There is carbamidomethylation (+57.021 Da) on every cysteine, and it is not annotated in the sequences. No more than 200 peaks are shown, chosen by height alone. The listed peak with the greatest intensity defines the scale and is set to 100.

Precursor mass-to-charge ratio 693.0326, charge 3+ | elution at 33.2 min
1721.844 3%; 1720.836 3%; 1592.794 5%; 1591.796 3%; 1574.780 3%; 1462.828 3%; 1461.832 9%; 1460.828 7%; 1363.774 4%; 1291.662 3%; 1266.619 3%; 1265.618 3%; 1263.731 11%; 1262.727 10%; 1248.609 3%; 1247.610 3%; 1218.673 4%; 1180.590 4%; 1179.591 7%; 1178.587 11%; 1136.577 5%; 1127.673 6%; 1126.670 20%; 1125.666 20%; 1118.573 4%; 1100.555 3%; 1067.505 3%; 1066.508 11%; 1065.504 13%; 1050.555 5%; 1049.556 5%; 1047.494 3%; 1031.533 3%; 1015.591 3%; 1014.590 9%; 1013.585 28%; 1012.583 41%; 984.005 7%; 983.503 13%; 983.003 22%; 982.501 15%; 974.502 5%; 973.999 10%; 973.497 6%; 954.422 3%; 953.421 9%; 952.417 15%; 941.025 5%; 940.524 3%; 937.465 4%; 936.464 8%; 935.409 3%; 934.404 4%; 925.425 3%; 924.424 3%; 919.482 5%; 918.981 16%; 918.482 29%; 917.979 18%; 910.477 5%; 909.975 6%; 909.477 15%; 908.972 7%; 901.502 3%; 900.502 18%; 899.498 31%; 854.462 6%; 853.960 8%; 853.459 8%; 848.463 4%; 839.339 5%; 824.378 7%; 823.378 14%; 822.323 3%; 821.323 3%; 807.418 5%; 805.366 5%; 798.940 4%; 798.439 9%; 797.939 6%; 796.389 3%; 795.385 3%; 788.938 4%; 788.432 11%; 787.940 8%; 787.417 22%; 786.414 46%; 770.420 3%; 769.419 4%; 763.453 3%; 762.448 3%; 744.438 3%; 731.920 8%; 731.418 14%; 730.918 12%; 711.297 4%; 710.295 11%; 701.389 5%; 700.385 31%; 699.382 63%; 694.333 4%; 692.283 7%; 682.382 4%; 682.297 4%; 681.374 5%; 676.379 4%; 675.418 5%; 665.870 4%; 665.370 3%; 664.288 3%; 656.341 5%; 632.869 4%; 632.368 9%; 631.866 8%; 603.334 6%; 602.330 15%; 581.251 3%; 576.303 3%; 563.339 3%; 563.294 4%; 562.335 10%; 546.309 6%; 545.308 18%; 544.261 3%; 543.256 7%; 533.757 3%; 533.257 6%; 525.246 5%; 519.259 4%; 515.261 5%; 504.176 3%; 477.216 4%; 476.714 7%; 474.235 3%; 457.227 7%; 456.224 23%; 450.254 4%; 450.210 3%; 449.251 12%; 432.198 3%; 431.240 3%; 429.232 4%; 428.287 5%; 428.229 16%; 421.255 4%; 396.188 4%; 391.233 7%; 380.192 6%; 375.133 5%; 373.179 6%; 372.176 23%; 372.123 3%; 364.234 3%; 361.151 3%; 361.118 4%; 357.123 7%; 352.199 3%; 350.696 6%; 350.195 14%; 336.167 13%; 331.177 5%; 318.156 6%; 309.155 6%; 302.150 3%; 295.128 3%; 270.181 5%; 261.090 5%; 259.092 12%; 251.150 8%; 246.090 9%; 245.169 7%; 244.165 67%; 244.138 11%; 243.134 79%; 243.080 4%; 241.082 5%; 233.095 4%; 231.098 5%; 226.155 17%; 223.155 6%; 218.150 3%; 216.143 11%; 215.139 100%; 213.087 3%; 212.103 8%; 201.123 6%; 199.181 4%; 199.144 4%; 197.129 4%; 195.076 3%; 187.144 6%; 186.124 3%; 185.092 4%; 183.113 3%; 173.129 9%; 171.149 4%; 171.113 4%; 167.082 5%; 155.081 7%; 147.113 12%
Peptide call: IEEMNPTHIIISPGPGFPK
Certainty: firm, 99%
PTMs: none | Formula: C95H149N23O27S | Calculated mass: 2076.0714 Da | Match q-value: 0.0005 | Protein match: Glutamine amidotransferase of anthranilate synthase (Cthe_0874, A3DDS9) | Residues: 42-60 | Observed mass: 2076.076 Da | Order taken from the database: P15-G16
Annotation: 215.139 -> a2 | 243.134 -> b2 | 244.165 -> y2 | 699.382 -> y7 | 786.414 -> y8 | 1012.583 -> y10 | 899.498 -> y9 | 700.385 -> y7 iso1 | 918.482 -> y17++ iso1 | 1013.585 -> y10 iso1 | 456.224 -> int PGPGF | 372.176 -> b3 | 983.003 -> y18++ iso1 | 787.417 -> y8 iso1 | 1125.666 -> y11 | 1126.670 -> y11 iso1 | 917.979 -> y17++ | 900.502 -> y9 iso1 | 545.308 -> y5 | 226.155 -> y2-H2O | 918.981 -> y17++ iso2 | 952.417 -> b8 | 602.330 -> y6 | 909.477 -> y17-H2O++ iso1 | 982.501 -> y18++ | 731.418 -> y14++ iso1 | 350.195 -> y7++ | 1065.504 -> b9 | 336.167 -> int PTH | 983.503 -> y18++ iso2 | 147.113 -> y1 | 449.251 -> int PTHI | 259.092 -> int EE | 730.918 -> y14++ | 1178.587 -> b10 | 244.138 -> b2 iso1 | 216.143 -> a2 iso1 | 1263.731 -> y12 iso1 | 1066.508 -> b9 iso1 | 562.335 -> int PTHII | 973.999 -> y18-H2O++ iso1 | 1262.727 -> y12 | 1014.590 -> y10 iso2 | 632.368 -> y12++ iso1 | 173.129 -> int IS-CO | 1461.832 -> y14 iso1 | 246.090 -> int MN | 953.421 -> b8 iso1 | 787.940 -> y15++ | 251.150 -> int HI | 853.960 -> y16++ iso1 | 212.103 -> int NP | 631.866 -> y12++ | 853.459 -> y16++ | 731.920 -> y14++ iso2 | 1460.828 -> y14 | 391.233 -> y3 | 457.227 -> int PGPGF iso1 | 1179.591 -> b10 iso1 | 984.005 -> y18++ iso3 | 908.972 -> y17-H2O++ | 245.169 -> y2 iso1 | 476.714 -> b8++ | 155.081 -> int PG | 357.123 -> int EMN-H2O | 546.309 -> y5 iso1 | 309.155 -> int PGPG | 318.156 -> int PTH-H2O | 533.257 -> b9++ | 201.123 -> int IS | 223.155 -> int HI-CO | 854.462 -> y16++ iso2 | 373.179 -> b3 iso1 | 909.975 -> y17-H2O++ iso2 | 973.497 -> y18-H2O++ | 603.334 -> y6 iso1 | 1127.673 -> y11 iso2 | 350.696 -> y7++ iso1 | 974.502 -> y18-H2O++ iso2 | 675.418 -> int PTHIII | 231.098 -> int EE-CO | 919.482 -> y17++ iso3 | 701.389 -> y7 iso2 | 910.477 -> y17-H2O++ iso3 | 261.090 -> int EM | 375.133 -> int EMN | 241.082 -> int EE-H2O | 167.082 -> int SP-H2O | 243.080 -> int EM-H2O | 934.404 -> b8-H2O | 185.092 -> int SP | 233.095 -> int EM-CO | 477.216 -> b8++ iso1 | 1180.590 -> b10 iso2 | 450.254 -> int PTHI iso1 | 1363.774 -> y13 | 632.869 -> y12++ iso2 | 935.409 -> b8-H2O iso1 | 302.150 -> int PGF | 450.210 -> int NPTH | 563.339 -> int PTHII iso1 | 901.502 -> y9 iso2 | 1462.828 -> y14 iso2 | 954.422 -> b8 iso2 | 364.234 -> int HII | 924.424 -> a8 | 1067.505 -> b9 iso2 | 1047.494 -> b9-H2O | 1291.662 -> b11 | 352.199 -> int THI | 183.113 -> int IS-H2O | 533.757 -> b9++ iso1 | 1015.591 -> y10 iso3 | 504.176 -> int EEMN | 925.425 -> a8 iso1

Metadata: Experimental condition: organism: SEM1b microbial consortium (Ruminiclostridium thermocellum, Coprothermobacter proteolyticus, Methanothermobacter thermautotrophicus and others); material: cells from culture; medium: spruce cellulose medium; time: 13 h. The digest was prepared with trypsin. Fragmentation by HCD; spectra measured on Q Exactive.